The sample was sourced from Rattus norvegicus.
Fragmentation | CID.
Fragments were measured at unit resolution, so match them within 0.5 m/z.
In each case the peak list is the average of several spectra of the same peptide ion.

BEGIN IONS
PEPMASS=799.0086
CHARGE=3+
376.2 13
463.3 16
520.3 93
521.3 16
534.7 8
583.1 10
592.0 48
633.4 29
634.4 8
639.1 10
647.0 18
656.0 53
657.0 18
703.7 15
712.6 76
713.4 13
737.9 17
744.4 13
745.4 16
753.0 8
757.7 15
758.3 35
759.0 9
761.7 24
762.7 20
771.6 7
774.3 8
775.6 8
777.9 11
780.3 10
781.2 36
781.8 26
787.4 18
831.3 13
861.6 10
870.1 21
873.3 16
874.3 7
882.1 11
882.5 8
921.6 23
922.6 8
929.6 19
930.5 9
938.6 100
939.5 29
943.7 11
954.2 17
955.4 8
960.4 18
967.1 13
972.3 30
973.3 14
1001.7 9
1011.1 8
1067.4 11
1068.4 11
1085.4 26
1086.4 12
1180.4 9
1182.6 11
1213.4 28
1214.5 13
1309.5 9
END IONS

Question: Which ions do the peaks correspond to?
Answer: 376.2 [y3 +SNR] | 463.3 [y4 +S] | 520.3 [y5 +G] | 633.4 [y6 +I] | 921.6 [y8 +C[Carbamidomethyl]Q] | 1068.4 [y9 +M[Oxidation]] | 1182.6 [y10 +N] | 592.0 [y10²⁺] | 656.0 [y11²⁺ +Q] | 712.6 [y12²⁺ +L] | 870.1 [y15²⁺ +SEV] | 943.7 [y16²⁺ +F] | 873.3 [b7] | 972.3 [b8 +V] | 1085.4 [b9 +L] | 1213.4 [b10 +Q] | 737.9 [b12²⁺ +NM[Oxidation]] | 882.1 [b14²⁺ +C[Carbamidomethyl]Q] | 938.6 [b15²⁺ +I] | 967.1 [b16²⁺ +G] | 1067.4 [b9-H2O] | 929.6 [b15-H2O²⁺] | 1001.7 [b17-H2O²⁺] | 744.4 [b6 or y7-NH3] | 521.3 [y5 M+1] | 634.4 [y6 M+1] | 874.3 [b7 M+1] | 922.6 [y8 M+1] | 973.3 [b8 M+1] | 1086.4 [b9 M+1] | 1214.5 [b10 M+1]

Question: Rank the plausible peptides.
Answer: EGYC[Carbamidomethyl]FSEVLQNM[Oxidation]C[Carbamidomethyl]QIGSSNR
Assignment confidence: 99%

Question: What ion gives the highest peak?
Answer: The peak at m/z 938.6 comes from b15²⁺, that is, the first 15 residues (EGYCFSEVLQNMCQI), charge 2+.

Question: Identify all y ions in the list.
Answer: y3, y4, y5, y6, y8, y9, y10, y11, y12, y15 and y16.